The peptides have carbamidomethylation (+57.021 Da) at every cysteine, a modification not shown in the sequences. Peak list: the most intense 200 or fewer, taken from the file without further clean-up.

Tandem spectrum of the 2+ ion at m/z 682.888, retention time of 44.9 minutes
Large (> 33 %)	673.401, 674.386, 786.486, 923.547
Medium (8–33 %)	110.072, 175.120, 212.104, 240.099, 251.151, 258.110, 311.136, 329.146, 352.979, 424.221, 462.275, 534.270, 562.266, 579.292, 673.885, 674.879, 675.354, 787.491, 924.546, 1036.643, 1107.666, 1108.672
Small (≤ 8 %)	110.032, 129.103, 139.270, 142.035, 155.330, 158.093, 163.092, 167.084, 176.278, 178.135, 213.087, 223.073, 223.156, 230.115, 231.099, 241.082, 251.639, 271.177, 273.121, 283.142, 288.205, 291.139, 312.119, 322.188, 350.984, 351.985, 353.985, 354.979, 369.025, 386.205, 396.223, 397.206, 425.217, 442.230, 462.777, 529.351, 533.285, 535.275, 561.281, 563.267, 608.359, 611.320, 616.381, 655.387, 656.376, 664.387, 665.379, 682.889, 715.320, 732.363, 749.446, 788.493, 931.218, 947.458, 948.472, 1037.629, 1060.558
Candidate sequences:
1. QEALHLGSQLLR (very strong, 99%)
Formula: C59H101N19O18; Theoretical neutral mass: 1363.7572 Da; Protein match: 26S proteasome non-ATPase regulatory subunit 11 (PSMD11, O00231); Taxon: Homo sapiens
Marked peaks: 175.12: y1, 288.21: y2, 529.35: y4, 616.38: y5, 673.40: y6, 786.49: y7, 923.55: y8, 462.28: y8^2, 1036.64: y9, 1107.67: y10, 258.11: b2, 329.15: b3, 442.23: b4, 579.29: b5, 158.09: y1-NH3, 271.18: y2-NH3, 655.39: y6-H2O, 656.38: y6-NH3, 240.10: b2-H2O, 241.08: b2-NH3, 311.14: b3-H2O, 312.12: b3-NH3, 424.22: b4-H2O, 561.28: b5-H2O, 562.27: b5-NH3, 675.35: b6-NH3, 732.36: b7-NH3, 947.46: b9-NH3, 1060.56: b10-NH3, 230.12: a2, 673.89: p-H2O^2, 682.89: p^2, 223.16: LH-CO internal, 251.15: LH internal, 273.12: GSQ internal, 322.19: ALH internal, 386.21: LGSQ internal, 110.07: imm(H), 462.78: y8^2 isotope, 563.27: b5-NH3 isotope, 787.49: y7 isotope, 788.49: y7 2nd isotope, 924.55: y8 isotope, 1108.67: y10 isotope

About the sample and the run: Origin (species): Homo sapiens. Ions fragmented via HCD.